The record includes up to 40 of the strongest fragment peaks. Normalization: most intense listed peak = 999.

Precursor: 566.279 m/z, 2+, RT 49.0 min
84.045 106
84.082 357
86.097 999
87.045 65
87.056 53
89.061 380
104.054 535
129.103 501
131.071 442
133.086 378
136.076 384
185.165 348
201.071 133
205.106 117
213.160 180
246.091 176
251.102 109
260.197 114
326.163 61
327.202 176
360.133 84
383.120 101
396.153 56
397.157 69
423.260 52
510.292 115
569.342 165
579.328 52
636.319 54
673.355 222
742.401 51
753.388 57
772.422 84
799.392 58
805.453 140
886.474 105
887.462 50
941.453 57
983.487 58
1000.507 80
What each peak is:
  260.197 y2
  423.260 y3
  510.292 y4
  673.355 y5
  772.422 y6
  886.474 y7
  1000.507 y8
  246.091 b2
  360.133 b3
  129.103 y1-18
  983.487 y8-17
  251.102 internal YS
  84.082 immonium K-17
  86.097 immonium L/I
  87.056 immonium N
  104.054 immonium M
  136.076 immonium Y
Candidates, best first: {"MNNVYSYLK": "firm"}
Formula: C51H78N12O15S
Calculated monoisotopic mass: 1130.5430 Da
Intensity explained: 55%
Cleavages seen: 7 of 8
From protein: AP2 domain transcription factor, putative (PF3D7_0613800, C6KSY0)
Measured neutral mass: 1130.543 Da

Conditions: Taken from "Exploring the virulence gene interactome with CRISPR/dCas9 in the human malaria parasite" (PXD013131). Material from Plasmodium falciparum 3D7 was analysed. Formaldehyde cross-linked ring-stage parasites, nuclear chromatin sonicated, anti-HA immunoprecipitation of dCas9-3HA, on-bead trypsin/LysC digestion, C18 StageTip desalting; nanoLC-MS/MS data-dependent label-free on Q Exactive HF-X. The sample: strain: 3D7. Digestion: trypsin. MS2 spectra: HCD, acquired on Q Exactive HF-X.